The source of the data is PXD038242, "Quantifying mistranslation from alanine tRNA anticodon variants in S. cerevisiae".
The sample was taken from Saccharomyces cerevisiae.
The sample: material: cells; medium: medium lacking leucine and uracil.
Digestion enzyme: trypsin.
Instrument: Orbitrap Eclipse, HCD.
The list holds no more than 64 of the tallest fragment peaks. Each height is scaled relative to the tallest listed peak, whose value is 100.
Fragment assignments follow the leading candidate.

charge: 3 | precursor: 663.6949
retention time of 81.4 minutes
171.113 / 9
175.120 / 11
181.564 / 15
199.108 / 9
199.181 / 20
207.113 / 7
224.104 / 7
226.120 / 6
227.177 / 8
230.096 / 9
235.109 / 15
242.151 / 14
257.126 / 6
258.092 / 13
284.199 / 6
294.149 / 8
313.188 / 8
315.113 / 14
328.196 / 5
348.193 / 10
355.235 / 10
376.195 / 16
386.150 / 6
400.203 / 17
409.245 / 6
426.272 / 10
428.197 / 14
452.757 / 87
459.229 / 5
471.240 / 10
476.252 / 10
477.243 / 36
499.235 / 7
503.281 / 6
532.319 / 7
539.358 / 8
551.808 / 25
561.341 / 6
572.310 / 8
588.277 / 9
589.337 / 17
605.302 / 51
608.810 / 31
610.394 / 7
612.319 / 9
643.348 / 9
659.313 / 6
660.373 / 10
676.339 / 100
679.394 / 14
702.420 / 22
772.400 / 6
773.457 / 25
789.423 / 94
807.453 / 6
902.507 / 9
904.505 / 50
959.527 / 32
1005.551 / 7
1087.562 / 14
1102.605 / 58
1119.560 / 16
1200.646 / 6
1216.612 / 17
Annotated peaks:
y1: 175.120
y3: 376.195
y4: 477.243
y5: 605.302
y6: 676.339
y7: 789.423
y8: 902.507
y9: 959.527
y10: 1119.560
y11: 1216.612
y11^2: 608.810
b2: 235.109
b3: 348.193
b4: 476.252
b5: 589.337
b6: 702.420
b7: 773.457
b10: 1087.562
b11: 1200.646
y5-17: 588.277
y5-18^2: 294.149
y6-17: 659.313
y7-17: 772.400
y17-18^2: 904.505
b4-17: 459.229
b5-17: 572.310
a2: 207.113
a5: 561.341
int. GI: 171.113
int. LL-28: 199.181
int. LL: 227.177
int. PC[Carbamidomethyl]-28: 230.096
int. LQ: 242.151
int. PC[Carbamidomethyl]: 258.092
int. GIL: 284.199
int. ALQ: 313.188
int. PC[Carbamidomethyl]G: 315.113
int. LQL: 355.235
int. APC[Carbamidomethyl]G: 386.150
int. ALQL: 426.272
int. PC[Carbamidomethyl]GI: 428.197
int. PC[Carbamidomethyl]GILA: 612.319
Possible peptides:
- YALQLLAPC[Carbamidomethyl]GILAQTSNR - near certain
Mods: carbamidomethylation on C9; Calculated monoisotopic mass: 1988.0513 Da; Intensity explained: 70%; Bonds covered: 15 of 17; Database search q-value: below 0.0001